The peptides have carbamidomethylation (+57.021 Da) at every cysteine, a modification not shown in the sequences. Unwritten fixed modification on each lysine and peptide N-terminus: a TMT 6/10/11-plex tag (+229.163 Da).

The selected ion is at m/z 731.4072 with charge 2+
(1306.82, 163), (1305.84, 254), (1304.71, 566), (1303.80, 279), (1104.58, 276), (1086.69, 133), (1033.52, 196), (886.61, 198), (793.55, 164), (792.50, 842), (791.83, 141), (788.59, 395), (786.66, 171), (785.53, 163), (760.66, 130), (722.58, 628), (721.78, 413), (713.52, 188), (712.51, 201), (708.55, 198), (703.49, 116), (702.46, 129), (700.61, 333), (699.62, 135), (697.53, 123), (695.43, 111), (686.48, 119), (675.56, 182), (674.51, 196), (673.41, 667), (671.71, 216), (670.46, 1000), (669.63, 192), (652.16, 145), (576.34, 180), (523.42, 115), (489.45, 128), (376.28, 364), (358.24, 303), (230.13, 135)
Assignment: QAFTDFFK
Confidence: 0.99
Formula: C65[13C]8H106N12[15N]2O17
Calculated mass: 1460.8069 Da
Share of listed intensity explained: 43%
Cleavages seen: 7 of 7
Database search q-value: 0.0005
Species: Synechococcus elongatus
Residues the ladder does not order: none
Peak identities: 670.46 -> y(3), 792.50 -> b(5), 722.58 -> precursor-H2O^2, 376.28 -> y(1), 358.24 -> b(1), 1104.58 -> y(7), 886.61 -> y(5), 1033.52 -> y(6), 576.34 -> b(3), 793.55 -> b(5) 13C, 785.53 -> y(4), 1086.69 -> b(7) or y(7)-H2O, 523.42 -> y(2)

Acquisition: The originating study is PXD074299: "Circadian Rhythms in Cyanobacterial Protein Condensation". Species: Synechococcus elongatus PCC 7942 = FACHB-805. Sample details: strain: PCC 7942; time: dusk; extract: insoluble pellet fraction. Enzyme used for proteolysis: trypsin. These are CID spectra acquired on Orbitrap Fusion Lumos. The fragment scans are low resolution (about ±0.5 m/z).